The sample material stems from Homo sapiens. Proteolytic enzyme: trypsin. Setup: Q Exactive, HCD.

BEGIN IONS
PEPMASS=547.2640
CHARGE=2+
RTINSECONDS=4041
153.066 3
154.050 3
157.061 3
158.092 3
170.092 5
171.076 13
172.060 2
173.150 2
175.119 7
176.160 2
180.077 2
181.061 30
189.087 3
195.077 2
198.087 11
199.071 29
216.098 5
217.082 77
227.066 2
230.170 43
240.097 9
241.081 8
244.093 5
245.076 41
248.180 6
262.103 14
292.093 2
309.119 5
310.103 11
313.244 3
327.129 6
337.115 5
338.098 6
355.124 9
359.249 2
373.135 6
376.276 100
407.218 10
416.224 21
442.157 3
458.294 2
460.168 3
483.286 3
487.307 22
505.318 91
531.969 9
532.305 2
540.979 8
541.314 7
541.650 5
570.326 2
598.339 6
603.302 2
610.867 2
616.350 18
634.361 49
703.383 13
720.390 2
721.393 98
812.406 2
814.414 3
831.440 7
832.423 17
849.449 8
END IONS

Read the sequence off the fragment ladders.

For the precursor at m/z 547.2640 in charge state 2+, the neutral mass is 1092.513 Da.

Take water plus a proton (19.018) as the start and read the y series from the C-terminus:
y1 376.276: +357.258 = K(+229.16)
y2 505.318: +129.042 = E
y3 634.361: +129.043 = E
y4 721.393: +87.032 = S
y5 849.449: +128.056 = Q
What remains between the final y ion and the whole peptide (MH+)? 244.07 = a gap that could be D + E, or M(+15.99) + P

Take a proton (1.007) as the start and read the b series from the N-terminus:
b2 245.076: +244.069 = a gap that could be D + E, or M(+15.99) + P
b3 373.135: +128.059 = Q
b4 460.168: +87.033 = S
What is left from the last b ion to MH+ less water: 615.34 = an unread stretch

Combined: <244.069>QSEEK(+229.16). These steps give only the mass of each gap.

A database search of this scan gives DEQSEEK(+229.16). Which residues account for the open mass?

The gap of 244.069 is DE, calculated 244.070.
Whole peptide: calculated 1092.514 Da, measured 1092.513.

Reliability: firm
Identified fragments: 198.087 internal QS-H2O | 216.098 internal QS | 217.082 a2 | 227.066 b2-H2O | 230.170 cleaved tag | 245.076 b2 | 355.124 b3-H2O | 359.249 y1-NH3 | 373.135 b3 | 376.276 y1 | 416.224 y5-H2O++ | 442.157 b4-H2O | 460.168 b4 | 487.307 y2-H2O | 505.318 y2 | 616.350 y3-H2O | 634.361 y3 | 703.383 y4-H2O | 721.393 y4 | 831.440 y5-H2O | 832.423 y5-NH3 | 849.449 y5